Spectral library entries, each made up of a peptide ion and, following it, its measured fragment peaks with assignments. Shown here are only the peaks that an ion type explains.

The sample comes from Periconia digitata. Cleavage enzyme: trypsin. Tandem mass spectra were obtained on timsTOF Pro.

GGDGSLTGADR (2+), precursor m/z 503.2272
418.204   29 y4
501.230   9 y5-H2O
519.248   100 y5
588.256   16 b7
614.320   12 y6-H2O
632.330   85 y6
719.358   31 y7
776.385   61 y8
Assignment confidence: very high, 99%

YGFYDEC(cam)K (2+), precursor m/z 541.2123
307.137   10 y2
368.157   5 b3
418.171   4 y3-H2O
419.159   2 y3-NH3
426.162   3 internal-FYD
436.180   8 y3
483.186   6 internal-GFYD
531.215   3 b4
551.207   34 y4
555.205   1 internal-FYDE
568.168   1 internal-YDEC(cam)
696.263   2 y5-H2O
714.271   90 y5
843.337   2 y6-H2O
861.343   65 y6
918.359   100 y7
Assignment confidence: very high, 99%

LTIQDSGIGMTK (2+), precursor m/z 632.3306
310.212   5 b3-H2O
343.196   2 internal-TIQ
379.197   3 y3
436.219   10 y4
456.276   7 b4
458.221   1 internal-TIQD
549.302   5 y5
567.272   2 y11-NH3^2
571.301   6 b5
575.787   9 y11^2
606.321   9 y6
658.333   3 b6
687.364   2 a7
693.352   29 y7
715.361   4 b7
790.360   6 y8-H2O
808.381   78 y8
828.440   3 b8
885.457   3 b9
918.422   8 y9-H2O
919.415   29 y9-NH3
936.438   89 y9
998.477   1 b10-H2O
1032.505   5 y10-NH3
1049.523   100 y10
1133.550   2 y11-NH3
1150.576   19 y11
1263.651   74 precursor
Assignment confidence: very high, 99%

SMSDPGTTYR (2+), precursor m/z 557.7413
219.075   1 b2
403.129   3 b4-H2O
405.189   2 y7^2
421.137   5 b4
540.275   3 y4
597.292   8 y5
676.340   4 y6-H2O
677.330   1 y6-NH3
694.349   100 y6
809.373   20 y7
878.385   4 y8-H2O
896.408   69 y8
1027.443   1 y9
1114.470   1 precursor
Assignment confidence: very high, 99%

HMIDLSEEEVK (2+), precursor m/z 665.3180
269.104   1 b2
504.263   2 y4
610.296   3 b5
720.331   2 y6
826.371   2 b7
833.413   3 y7
948.458   6 y8
1061.533   14 y9
1084.457   6 b9
1183.545   1 b10
1192.571   3 y10
1329.623   100 precursor
Assignment confidence: very high, 99%